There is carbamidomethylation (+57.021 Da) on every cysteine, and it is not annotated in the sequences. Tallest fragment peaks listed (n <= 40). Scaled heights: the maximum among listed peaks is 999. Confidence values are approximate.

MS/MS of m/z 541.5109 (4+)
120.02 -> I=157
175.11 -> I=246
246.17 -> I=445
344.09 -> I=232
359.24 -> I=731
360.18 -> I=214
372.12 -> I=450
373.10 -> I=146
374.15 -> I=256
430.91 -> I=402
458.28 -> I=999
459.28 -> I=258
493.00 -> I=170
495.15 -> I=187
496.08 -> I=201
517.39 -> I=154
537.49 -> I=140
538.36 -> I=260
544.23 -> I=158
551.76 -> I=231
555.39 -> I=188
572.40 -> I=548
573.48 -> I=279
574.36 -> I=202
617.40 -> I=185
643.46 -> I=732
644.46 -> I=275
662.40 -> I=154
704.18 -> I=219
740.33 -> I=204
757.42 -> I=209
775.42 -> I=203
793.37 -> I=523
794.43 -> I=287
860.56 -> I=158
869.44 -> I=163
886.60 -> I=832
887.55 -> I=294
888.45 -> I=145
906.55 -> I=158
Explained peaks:
mz,ion
120.02,imm F
175.11,y1+
344.09,b3+
430.91,y8++
458.28,y4+
459.28,y4+ isotope
544.23,a5+
555.39,y5-H2O+
572.40,b5+
643.46,b12-H2O++
860.56,y8+
ID: DVELDFNNVAADSSLDSVPR (probable)
Modifications: none; Elemental formula: C91H143N25O36; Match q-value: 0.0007; Source protein: Putative tetratricopeptide repeat protein 41 (TTC41P, Q6P2S7); Protein positions: 304-323; Neutral mass: 2162.014 Da; Order not shown by the fragments: D1-E3, L4-D5, F6-D12, S13-D16, S17-P19

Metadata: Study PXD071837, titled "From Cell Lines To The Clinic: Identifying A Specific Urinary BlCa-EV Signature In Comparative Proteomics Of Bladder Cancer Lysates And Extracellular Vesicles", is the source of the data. The biological material was derived from Homo sapiens. The digest was prepared with trypsin. For these measurements the instrument was Orbitrap Eclipse and fragmentation was done by HCD. Expect fragment mass errors of up to 0.5 m/z.